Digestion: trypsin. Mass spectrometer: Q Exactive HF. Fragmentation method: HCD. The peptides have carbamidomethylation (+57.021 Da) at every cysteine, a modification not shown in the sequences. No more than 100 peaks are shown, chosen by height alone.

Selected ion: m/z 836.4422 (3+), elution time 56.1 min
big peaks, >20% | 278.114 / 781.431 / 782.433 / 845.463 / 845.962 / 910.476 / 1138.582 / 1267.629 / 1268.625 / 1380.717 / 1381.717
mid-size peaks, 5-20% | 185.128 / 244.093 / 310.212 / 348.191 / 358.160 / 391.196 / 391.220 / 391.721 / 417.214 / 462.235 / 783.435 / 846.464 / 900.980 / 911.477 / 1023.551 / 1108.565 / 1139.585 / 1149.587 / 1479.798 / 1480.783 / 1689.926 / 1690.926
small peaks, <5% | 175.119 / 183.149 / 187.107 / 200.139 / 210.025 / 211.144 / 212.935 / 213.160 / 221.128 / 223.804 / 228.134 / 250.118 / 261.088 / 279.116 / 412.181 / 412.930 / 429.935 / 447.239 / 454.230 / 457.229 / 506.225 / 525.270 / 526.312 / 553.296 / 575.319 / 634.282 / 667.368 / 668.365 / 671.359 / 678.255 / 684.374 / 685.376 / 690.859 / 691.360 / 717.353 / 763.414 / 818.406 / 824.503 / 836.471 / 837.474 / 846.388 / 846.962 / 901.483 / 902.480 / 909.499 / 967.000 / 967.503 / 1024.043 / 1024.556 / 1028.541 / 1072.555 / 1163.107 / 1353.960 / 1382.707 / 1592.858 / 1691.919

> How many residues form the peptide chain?
It has 22 residues.

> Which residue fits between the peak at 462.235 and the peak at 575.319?
For a gap of 113.084, the match is leucine or isoleucine (L/I), with residue mass 113.084.

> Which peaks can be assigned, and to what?
781.43: y7, 782.43: y7+i, 1380.72: y12, 845.46: y15^2, 1381.72: y12+i, 910.48: y8, 1267.63: y11, 278.11: int YN, 1138.58: y10, 1268.63: y11+i, 845.96: y15^2+i, 1023.55: y9, 185.13: b2, 1689.93: y15, 391.22: y7^2, 1690.93: y15+i, 310.21: int PIV, 1479.80: y13, 391.72: y7^2+i, 462.24: b4, 1139.59: y10+i, 911.48: y8+i, 846.46: y15^2+2i, 348.19: b3, 900.98: y16-17^2, 783.44: y7+2i, 358.16: int LED, 391.20: int IYN, 244.09: int DQ, 506.23: int YNLD, 667.37: int PIVLED, 1024.56: y9+i, 211.14: int PI, 690.86: y12^2, 183.15: int PI-28, 526.31: y4, 909.50: y16^2, 175.12: y1, 454.23: int LDQP, 457.23: int VLED, 818.41: b7, 967.50: y17^2+i, 213.16: int IV, 228.13: int NL, 901.48: y16-17^2+i, 1028.54: b9, 1592.86: y14, 279.12: int YN+i, 846.96: y15^2+3i, 691.36: y12^2+i, 967.00: y17^2, 575.32: b5, 1691.92: y15+2i, 763.41: y7-18, 250.12: int YN-28, 684.37: y6, 200.14: int NL-28

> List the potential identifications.
AIYNLDQPIVLEDLEPGTHTLR
Conf.: near certain
Runners-up: none in contention

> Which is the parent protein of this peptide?
Slr1624 protein (slr1624, P74339), residues 134 to 155.

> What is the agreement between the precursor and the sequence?
The error is -0.8 ppm, given a calculated m/z of 836.4429.

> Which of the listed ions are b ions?
b2, b3, b4, b5, b7 and b9.